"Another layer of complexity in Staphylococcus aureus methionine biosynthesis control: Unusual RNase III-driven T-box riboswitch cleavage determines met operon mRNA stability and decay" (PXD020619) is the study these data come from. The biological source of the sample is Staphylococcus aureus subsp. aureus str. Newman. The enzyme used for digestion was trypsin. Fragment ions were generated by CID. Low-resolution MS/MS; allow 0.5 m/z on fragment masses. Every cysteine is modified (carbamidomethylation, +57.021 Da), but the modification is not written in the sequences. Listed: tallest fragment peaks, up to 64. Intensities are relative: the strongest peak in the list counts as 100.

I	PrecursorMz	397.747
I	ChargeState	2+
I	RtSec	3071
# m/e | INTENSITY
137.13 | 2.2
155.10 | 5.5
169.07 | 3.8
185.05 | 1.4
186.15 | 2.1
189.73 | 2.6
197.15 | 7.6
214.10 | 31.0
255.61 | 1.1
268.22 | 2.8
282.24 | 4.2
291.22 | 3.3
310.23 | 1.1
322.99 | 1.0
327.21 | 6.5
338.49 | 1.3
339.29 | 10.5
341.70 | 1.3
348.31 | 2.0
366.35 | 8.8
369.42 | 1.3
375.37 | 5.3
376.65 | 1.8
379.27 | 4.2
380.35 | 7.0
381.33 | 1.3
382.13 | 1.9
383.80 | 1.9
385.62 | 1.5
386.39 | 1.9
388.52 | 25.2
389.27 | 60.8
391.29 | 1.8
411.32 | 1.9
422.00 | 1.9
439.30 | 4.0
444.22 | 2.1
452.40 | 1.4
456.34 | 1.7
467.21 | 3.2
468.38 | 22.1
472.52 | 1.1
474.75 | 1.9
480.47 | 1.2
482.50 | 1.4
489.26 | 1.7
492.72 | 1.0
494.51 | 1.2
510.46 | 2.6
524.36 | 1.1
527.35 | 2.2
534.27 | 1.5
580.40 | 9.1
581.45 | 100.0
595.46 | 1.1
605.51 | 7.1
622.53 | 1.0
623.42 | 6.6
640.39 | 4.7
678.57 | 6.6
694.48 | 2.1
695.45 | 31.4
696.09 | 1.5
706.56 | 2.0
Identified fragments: y1 +K[+8.0142] 155.10, y2 +L 268.22, y3 +A 339.29, y4 +E 468.38, y5 +I 581.45, y5 2+ 291.22, y6 +N 695.45, b2 +VN 214.10, b3 +I 327.21, b5 +EA 527.35, b6 +L 640.39, y1-H2O 137.13, b2-NH3 197.15, b4-NH3 439.30, b6-NH3 623.42, a2 186.15, parent-H2O 2+ 388.52
Peptide candidates:
  VNIEALK[+8.0142], probability 70%
  VNLEALK[+8.0142], probability 30%